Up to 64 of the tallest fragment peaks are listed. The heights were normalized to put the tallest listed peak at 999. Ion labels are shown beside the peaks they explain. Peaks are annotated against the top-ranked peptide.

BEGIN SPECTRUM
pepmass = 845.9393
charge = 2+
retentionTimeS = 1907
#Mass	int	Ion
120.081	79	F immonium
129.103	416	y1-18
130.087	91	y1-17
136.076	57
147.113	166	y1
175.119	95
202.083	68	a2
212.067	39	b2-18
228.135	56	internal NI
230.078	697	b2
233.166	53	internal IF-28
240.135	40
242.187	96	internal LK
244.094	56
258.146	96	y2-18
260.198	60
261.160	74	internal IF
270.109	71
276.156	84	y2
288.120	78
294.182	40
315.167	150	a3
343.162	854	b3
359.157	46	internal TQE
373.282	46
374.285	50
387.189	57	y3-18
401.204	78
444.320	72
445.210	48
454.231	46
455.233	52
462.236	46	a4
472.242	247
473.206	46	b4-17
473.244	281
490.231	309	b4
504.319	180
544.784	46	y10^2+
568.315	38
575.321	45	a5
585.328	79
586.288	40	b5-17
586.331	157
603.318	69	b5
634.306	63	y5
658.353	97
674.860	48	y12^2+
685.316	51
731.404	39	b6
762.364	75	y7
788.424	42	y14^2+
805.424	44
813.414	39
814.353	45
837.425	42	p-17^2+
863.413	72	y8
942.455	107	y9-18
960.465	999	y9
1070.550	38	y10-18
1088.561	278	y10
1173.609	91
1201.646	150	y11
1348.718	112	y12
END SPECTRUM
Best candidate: DNIFLKPTGATQEEK
ID confidence: 0.99
Mods: none
Calculated monoisotopic mass: 1689.8574 Da
Share of listed intensity explained: 72%
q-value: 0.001
Residues the ladder does not order: G9-A10, T11-E13

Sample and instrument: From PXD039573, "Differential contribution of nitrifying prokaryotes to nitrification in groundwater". Recorded for this sample: material: groundwater filter biomass (0.2 µm); setting: karstic carbonate rock aquifer groundwater; extract: phenol-chloroform protein extract, in-gel tryptic digest. The peptides result from digestion with trypsin. Peptides were fragmented with HCD and the spectra were recorded on Q Exactive HF.